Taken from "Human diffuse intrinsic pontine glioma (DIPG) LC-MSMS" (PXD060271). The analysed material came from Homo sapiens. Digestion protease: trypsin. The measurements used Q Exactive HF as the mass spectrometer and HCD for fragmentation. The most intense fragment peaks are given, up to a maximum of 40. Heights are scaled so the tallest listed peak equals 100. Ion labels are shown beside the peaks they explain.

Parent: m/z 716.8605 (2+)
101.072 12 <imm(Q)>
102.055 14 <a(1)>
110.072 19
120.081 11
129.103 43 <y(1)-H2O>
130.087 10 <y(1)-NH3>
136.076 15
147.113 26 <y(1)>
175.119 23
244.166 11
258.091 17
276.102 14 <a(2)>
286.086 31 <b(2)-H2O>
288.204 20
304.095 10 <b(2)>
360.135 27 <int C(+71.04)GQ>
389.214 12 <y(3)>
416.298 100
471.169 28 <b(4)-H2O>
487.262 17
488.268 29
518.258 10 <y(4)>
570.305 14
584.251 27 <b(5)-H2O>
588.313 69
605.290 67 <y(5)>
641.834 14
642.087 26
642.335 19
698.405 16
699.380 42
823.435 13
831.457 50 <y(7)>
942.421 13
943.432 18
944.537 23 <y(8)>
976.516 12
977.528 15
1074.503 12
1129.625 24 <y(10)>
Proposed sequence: EC(+71.04)GQLLISENQK (99%)
Modifications: propionamide on C2; Chemical formula: C59H101N17O22S; Calculated mass: 1431.7028 Da; Precursor mass error: +2.6 ppm; Cleavages seen: 7 of 11; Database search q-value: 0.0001; Measured neutral mass: 1431.706 Da; Residues whose order the peaks leave open: E1-C2, G3-Q4, N10-Q11